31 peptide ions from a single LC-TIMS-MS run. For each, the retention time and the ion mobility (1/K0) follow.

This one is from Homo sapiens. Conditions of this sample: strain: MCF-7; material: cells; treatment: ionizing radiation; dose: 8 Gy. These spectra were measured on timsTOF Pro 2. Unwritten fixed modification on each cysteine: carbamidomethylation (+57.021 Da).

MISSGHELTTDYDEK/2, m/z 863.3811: 14.9 min, 1/K0 1.096
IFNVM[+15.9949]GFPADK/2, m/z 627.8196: 49.1 min, 1/K0 0.931
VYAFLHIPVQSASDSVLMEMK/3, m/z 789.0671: 73.3 min, 1/K0 0.966
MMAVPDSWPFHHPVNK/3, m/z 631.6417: 39.7 min, 1/K0 0.903
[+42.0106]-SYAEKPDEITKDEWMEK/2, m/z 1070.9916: 35.9 min, 1/K0 1.228
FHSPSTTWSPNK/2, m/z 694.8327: 12.6 min, 1/K0 0.961
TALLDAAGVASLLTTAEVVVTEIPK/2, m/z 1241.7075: 88.9 min, 1/K0 1.350
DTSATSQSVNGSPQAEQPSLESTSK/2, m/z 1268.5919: 19.1 min, 1/K0 1.249
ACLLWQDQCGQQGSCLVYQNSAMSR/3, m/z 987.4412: 52.6 min, 1/K0 1.033
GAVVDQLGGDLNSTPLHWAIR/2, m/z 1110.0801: 66.6 min, 1/K0 1.284
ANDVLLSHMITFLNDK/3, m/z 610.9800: 72.6 min, 1/K0 0.820
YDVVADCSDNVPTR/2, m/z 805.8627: 21.7 min, 1/K0 1.031
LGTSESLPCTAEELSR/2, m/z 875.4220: 35.4 min, 1/K0 1.096
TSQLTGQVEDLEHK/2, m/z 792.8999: 19.4 min, 1/K0 1.099
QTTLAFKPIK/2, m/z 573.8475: 19.3 min, 1/K0 0.897
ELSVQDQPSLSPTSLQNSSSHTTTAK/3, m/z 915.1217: 31.5 min, 1/K0 1.109
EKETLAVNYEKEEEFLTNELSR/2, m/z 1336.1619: 57.7 min, 1/K0 1.346
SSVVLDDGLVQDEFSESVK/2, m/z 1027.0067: 59.6 min, 1/K0 1.197
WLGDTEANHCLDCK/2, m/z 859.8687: 20.8 min, 1/K0 1.096
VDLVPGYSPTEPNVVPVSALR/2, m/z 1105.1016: 67.0 min, 1/K0 1.266
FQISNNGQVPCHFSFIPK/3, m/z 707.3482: 50.3 min, 1/K0 0.883
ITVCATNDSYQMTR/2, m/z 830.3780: 23.1 min, 1/K0 1.048
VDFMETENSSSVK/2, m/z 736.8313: 23.6 min, 1/K0 1.002
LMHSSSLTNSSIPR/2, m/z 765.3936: 14.9 min, 1/K0 1.032
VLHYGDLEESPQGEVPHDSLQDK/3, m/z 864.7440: 30.2 min, 1/K0 0.981
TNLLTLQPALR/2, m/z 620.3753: 48.5 min, 1/K0 0.938
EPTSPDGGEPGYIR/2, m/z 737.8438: 16.2 min, 1/K0 1.002
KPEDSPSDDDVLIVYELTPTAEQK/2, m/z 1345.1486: 60.8 min, 1/K0 1.350
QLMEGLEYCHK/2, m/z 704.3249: 19.8 min, 1/K0 1.029
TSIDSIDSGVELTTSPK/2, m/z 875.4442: 41.3 min, 1/K0 1.140
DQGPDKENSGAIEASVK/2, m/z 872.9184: 10.1 min, 1/K0 1.074